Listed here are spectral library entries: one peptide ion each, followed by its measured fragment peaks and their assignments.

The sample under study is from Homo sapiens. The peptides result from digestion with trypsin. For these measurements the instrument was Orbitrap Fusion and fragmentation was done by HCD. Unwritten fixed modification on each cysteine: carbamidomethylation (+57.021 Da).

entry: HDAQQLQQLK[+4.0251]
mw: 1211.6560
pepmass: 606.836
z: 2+
masses: [133.127,134.111,141.314,141.335,141.360,148.049,151.137,166.982,208.009,210.025,226.020,228.016,228.171,240.446,240.470,253.093,264.223,290.628,306.118,310.735,343.161,347.169,375.252,392.630,441.581,444.035,452.190,520.343,556.272,580.248,597.829,598.326,633.427,693.334,744.460,761.492,821.388,949.449,960.580,1075.604]
heights: [166,105,64,95,60,121,143,75,123,124,999,272,216,69,83,465,125,62,97,69,108,84,74,117,60,74,182,100,120,289,82,145,104,234,82,91,261,255,308,427]
ann: ["y1-H2O","y1-NH3",null,null,null,null,"y1",null,null,null,null,null,null,null,null,"b2","y2","b5++","b3-H2O",null,null,"b6++","y3-NH3",null,null,null,"b4","y4",null,"b5","p-H2O++","p-NH3++","y5","b6","y6-NH3","y6","b7","b8","y8","y9"]
Confidence in the match: 99%